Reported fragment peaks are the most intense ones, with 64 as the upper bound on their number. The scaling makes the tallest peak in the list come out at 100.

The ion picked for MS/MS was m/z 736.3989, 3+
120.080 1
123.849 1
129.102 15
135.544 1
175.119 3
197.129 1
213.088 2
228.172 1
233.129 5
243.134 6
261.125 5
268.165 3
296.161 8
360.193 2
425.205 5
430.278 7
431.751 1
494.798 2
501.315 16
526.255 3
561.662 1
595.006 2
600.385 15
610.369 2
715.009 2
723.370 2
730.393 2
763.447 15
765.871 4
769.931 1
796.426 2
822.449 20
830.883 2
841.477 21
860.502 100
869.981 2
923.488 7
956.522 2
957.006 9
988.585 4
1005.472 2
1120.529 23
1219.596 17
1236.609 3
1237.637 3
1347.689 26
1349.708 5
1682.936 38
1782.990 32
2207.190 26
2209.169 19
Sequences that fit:
  (-17.03)-QALETPDRPEVKPYVAGVVR, 99%
PTMs: cyclisation to pyroglutamate on the N-terminus; Formula: C99H159N27O30; Monoisotopic mass: 2206.1746 Da; Species: Trichoplusia ni; Order taken from the database: Q1-L3, P6-E10, G17-V19
Fragment annotation:
m/z 175.12: y1
m/z 430.28: y4
m/z 501.32: y5
m/z 600.39: y6
m/z 763.45: y7
m/z 860.50: y8
m/z 494.80: y9++
m/z 841.48: y15++
m/z 1782.99: y16
m/z 956.52: y17++
m/z 296.16: b3
m/z 425.21: b4
m/z 526.26: b5
m/z 1120.53: b10
m/z 1219.60: b11
m/z 1347.69: b12
m/z 268.17: a3
m/z 730.39: precursor-H2O+++
m/z 2207.19: precursor
m/z 213.09: PD internal
m/z 228.17: VK internal
m/z 233.13: PY-CO internal
m/z 243.13: LE internal
m/z 261.13: PY internal
m/z 360.19: PYV internal

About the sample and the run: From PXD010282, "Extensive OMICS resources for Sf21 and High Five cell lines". The study covers Spodoptera frugiperda and Trichoplusia ni. Conditions of this sample: strain: High Five; material: cells; extract: tryptic peptides, high pH reversed-phase prefractionated; method: MaxQuant Andromeda peak list, HCD FTMS. For digestion, trypsin was used. Fragments with a clear isotope pattern were recalculated as singly charged ions.